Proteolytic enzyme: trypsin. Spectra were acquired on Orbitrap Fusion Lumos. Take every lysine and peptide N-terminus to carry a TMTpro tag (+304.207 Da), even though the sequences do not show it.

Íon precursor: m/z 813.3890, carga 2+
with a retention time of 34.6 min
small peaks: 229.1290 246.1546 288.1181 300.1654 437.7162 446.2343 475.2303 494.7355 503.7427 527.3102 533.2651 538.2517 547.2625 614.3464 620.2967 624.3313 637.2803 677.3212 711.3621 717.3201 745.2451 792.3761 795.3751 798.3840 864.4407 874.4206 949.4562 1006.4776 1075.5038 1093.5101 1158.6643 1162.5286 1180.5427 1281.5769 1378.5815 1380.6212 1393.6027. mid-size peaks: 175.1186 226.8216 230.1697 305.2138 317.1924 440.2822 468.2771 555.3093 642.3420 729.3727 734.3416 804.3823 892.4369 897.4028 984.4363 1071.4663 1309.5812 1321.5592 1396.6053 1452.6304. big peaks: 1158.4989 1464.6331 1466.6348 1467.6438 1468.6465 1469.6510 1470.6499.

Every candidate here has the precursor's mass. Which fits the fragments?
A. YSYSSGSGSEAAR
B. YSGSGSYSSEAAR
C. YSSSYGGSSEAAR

The answer is C.

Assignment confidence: 0.99
Interpreted peaks: y1 175.1186; y2-17 229.1290; y2 246.1546; internal SEA 288.1181; y3-17 300.1654; intact tag 305.2138; y3 317.1924; a1 440.2822; y4 446.2343; b1 468.2771; a2 527.3102; y5 533.2651; b2 555.3093; a3 614.3464; y6 620.2967; b3-18 624.3313; b3 642.3420; y7 677.3212; b4-18 711.3621; y8-17 717.3201; b4 729.3727; y8 734.3416; precursor-18(2+) 804.3823; a5 864.4407; b5-18 874.4206; b5 892.4369; y9 897.4028; b6 949.4562; y10 984.4363; b7 1006.4776; y11 1071.4663; b8-18 1075.5038; b8 1093.5101; y12 1158.4989; b9-18 1162.5286; b9 1180.5427; b10 1309.5812; b11 1380.6212